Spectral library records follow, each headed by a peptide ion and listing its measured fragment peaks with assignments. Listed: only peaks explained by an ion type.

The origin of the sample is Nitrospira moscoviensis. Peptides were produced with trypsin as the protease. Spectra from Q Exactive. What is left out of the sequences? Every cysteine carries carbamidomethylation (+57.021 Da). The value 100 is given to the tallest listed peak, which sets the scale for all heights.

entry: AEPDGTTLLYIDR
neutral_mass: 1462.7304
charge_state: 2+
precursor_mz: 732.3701
mz_values: [102.055, 136.075, 173.091, 175.118, 185.092, 201.086, 213.086, 270.107, 273.118, 290.144, 371.155, 403.229, 566.291, 623.322, 632.331, 679.372, 792.458, 893.503, 994.547, 1033.556, 1051.578, 1166.599, 1263.645]
intensity_values: [32, 13, 79, 100, 57, 43, 88, 35, 12, 24, 16, 38, 83, 12, 35, 90, 58, 81, 11, 11, 84, 68, 44]
assignment: ["imm E", "imm Y", "a2", "y1", "internal PD-CO", "b2", "internal PD", "internal PDG", "y2-NH3", "y2", "internal PDGT", "y3", "y4", "y11-H2O++", "y11++", "y5", "y6", "y7", "y8", "y9-H2O", "y9", "y10", "y11"]
Match confidence: 0.99

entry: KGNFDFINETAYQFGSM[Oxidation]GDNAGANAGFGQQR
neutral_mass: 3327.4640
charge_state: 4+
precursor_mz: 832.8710
mz_values: [228.133, 235.106, 243.107, 244.092, 263.104, 286.149, 287.098, 292.127, 303.177, 314.144, 318.166, 320.090, 333.154, 431.236, 447.236, 471.234, 488.256, 533.253, 562.262, 574.773, 575.270, 583.779, 610.292, 619.300, 635.324, 675.325, 692.344, 709.327, 763.382, 822.410, 860.385, 877.423, 919.436, 936.455, 948.457, 956.414, 988.455, 989.459, 1005.481, 1065.491, 1076.519, 1166.545, 1190.562, 1219.574, 1220.555, 1237.576, 1362.612, 1400.635, 1528.702]
intensity_values: [4, 8, 6, 10, 3, 9, 3, 22, 5, 6, 4, 3, 3, 7, 4, 4, 58, 6, 11, 13, 15, 6, 8, 4, 26, 4, 100, 27, 41, 41, 5, 42, 4, 13, 17, 5, 8, 9, 42, 16, 14, 11, 10, 5, 7, 33, 9, 9, 7]
assignment: ["internal IN", "internal AY", "internal NAG", "internal NE", "internal FD", "y2-NH3", "internal GDN", "internal YQ", "y2", "internal GQQ", "y5++", "internal M[Oxidation]GD", "internal QFG", "y3", "b4", "y4-NH3", "y4", "b9++", "b5", "b10-H2O++", "b10-NH3++", "b10++", "b11-H2O++", "b11++", "y5", "y6-NH3", "y6", "b6", "y7", "b7", "y8-NH3", "y8", "b8-NH3", "b8", "y9", "y19-NH3++", "y10-NH3", "y10-NH3 M+1", "y10", "b9", "y11", "b10", "y12", "b11-H2O", "b11-NH3", "b11", "y14", "b12", "b13"]
Match confidence: 0.99

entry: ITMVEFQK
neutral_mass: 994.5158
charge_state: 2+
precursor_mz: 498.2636
mz_values: [72.081, 74.060, 84.045, 84.081, 86.097, 101.071, 104.052, 120.080, 129.102, 130.086, 147.112, 187.143, 197.127, 201.123, 203.120, 205.100, 215.138, 229.119, 231.115, 233.094, 257.159, 258.144, 275.170, 276.133, 360.156, 422.238, 551.276, 650.344, 781.380, 882.426]
intensity_values: [6, 3, 2, 6, 100, 6, 8, 8, 11, 3, 5, 23, 8, 2, 5, 3, 9, 3, 4, 4, 5, 6, 7, 5, 7, 9, 3, 6, 4, 5]
assignment: ["imm V", "imm T", "imm E-H2O", "imm K-NH3", "imm L/I", "imm Q", "imm M", "imm F", "y1-H2O", "y1-NH3", "y1", "a2", "b2-H2O", "internal VE-CO", "internal MV-CO", "internal TM-CO", "b2", "internal VE", "internal MV", "internal TM", "y2-H2O", "y2-NH3", "y2", "internal FQ", "internal MVE", "y3", "y4", "y5", "y6", "y7"]
Match confidence: 0.99

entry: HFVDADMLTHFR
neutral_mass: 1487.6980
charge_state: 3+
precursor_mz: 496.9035
mz_values: [104.053, 110.071, 112.086, 120.080, 158.092, 175.118, 187.071, 219.147, 230.126, 239.113, 247.142, 257.138, 271.646, 280.650, 285.133, 302.097, 305.159, 322.186, 362.167, 366.190, 384.201, 442.214, 459.243, 499.225, 543.266, 560.292, 570.263, 673.373, 685.292, 804.400, 816.321, 919.428, 990.471]
intensity_values: [35, 100, 5, 54, 7, 42, 3, 16, 17, 12, 6, 24, 2, 5, 39, 4, 6, 19, 4, 12, 4, 4, 24, 10, 7, 57, 8, 22, 33, 9, 6, 6, 3]
assignment: ["imm M", "imm H", "imm R-NH3", "imm F", "y1-NH3", "y1", "internal DA", "internal FV-CO", "y3++", "internal TH", "internal FV", "a2", "y4-H2O++", "y4++", "b2", "internal DAD", "y2-NH3", "y2", "internal FVD", "b3-H2O", "b3", "y3-NH3", "y3", "b4", "y4-NH3", "y4", "b5", "y5", "b6", "y6", "b7", "y7", "y8"]
Match confidence: 0.99

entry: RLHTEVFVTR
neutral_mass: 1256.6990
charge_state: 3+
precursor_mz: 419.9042
mz_values: [102.055, 110.071, 120.081, 175.118, 204.128, 245.647, 254.652, 259.139, 375.230, 407.250, 522.296, 621.368]
intensity_values: [24, 41, 100, 96, 29, 64, 25, 20, 36, 32, 44, 33]
assignment: ["imm E", "imm H", "imm F", "y1", "b3++", "b4-H2O++", "b4++", "y2-NH3", "y3", "b3", "y4", "y5"]
Match confidence: 0.99